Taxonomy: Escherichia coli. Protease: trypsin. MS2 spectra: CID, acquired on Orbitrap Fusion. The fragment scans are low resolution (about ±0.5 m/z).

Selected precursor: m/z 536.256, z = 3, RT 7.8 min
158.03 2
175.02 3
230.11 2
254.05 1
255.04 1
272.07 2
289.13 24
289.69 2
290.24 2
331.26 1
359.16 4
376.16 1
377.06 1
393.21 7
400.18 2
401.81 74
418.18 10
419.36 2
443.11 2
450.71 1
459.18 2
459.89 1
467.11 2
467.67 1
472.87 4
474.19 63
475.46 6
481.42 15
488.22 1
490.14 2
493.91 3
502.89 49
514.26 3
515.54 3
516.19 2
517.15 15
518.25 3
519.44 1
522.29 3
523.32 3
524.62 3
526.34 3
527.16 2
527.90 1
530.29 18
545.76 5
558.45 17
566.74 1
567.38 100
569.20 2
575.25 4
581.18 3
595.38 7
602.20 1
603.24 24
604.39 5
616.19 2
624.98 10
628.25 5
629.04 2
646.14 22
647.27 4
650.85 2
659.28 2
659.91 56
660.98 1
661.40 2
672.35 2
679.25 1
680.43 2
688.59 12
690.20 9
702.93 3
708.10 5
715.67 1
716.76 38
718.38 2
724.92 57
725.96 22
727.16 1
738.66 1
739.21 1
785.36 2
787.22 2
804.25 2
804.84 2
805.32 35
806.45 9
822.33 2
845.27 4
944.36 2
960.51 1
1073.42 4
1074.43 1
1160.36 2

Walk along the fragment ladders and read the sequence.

The precursor ion at m/z 536.256 carries charge 3+, so its neutral mass is 1605.746 Da.

y ions read from the C-terminal end; the starting point is water plus a proton (19.018):
y1 175.02: +156.00 = R
y 289.13: +114.11 = maybe N, or G + G
y 418.18: +129.05 = E
y 517.15: +98.97 = V
y 646.14: +128.99 = E
Taking the last y ion from MH+ leaves 960.61 = a gap, not read here

Starting from a proton (1.007), the b series reads from the N-terminus:
b1 359.16: +358.15 = E with the terminal +229.16
b2 474.19: +115.03 = D
b3 603.24: +129.05 = E
b4 690.20: +86.96 = S
b5 805.32: +115.12 = D

Given the precursor mass, the b ion at 805.32 and the y ion at 646.14 break bonds that are 156.30 apart: R

Reading, N- to C-terminus: (tmt)-EDESDREVE<gap 114.11>R (unresolved stretches are given as masses).

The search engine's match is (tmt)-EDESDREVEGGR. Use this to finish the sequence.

GG accounts for the 114.11 gap (calc. 114.043).
Its calculated mass is 1605.743 Da, and the precursor gives 1605.746.

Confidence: 99%
Fragment assignments: 175.02 -> y1, 272.07 -> y3-NH3, 289.13 -> y3, 359.16 -> b1, 401.81 -> y7^2+, 418.18 -> y4, 419.36 -> y4 M+1, 474.19 -> b2, 481.42 -> b6^2+, 502.89 -> y9^2+, 517.15 -> y5, 518.25 -> y5 M+1, 530.29 -> precursor-H2O^3+, 545.76 -> b7^2+, 558.45 -> y10-H2O^2+, 567.38 -> y10^2+, 575.25 -> a3, 595.38 -> b8^2+, 603.24 -> b3, 604.39 -> b3 M+1, 624.98 -> y11^2+, 628.25 -> y6-H2O, 646.14 -> y6, 647.27 -> y6 M+1, 650.85 -> b9-H2O^2+, 659.91 -> b9^2+, 688.59 -> b10^2+, 690.20 -> b4, 716.76 -> b11^2+, 805.32 -> b5, 806.45 -> b5 M+1, 944.36 -> b6-NH3, 1073.42 -> b7-NH3, 1074.43 -> b7-NH3 M+1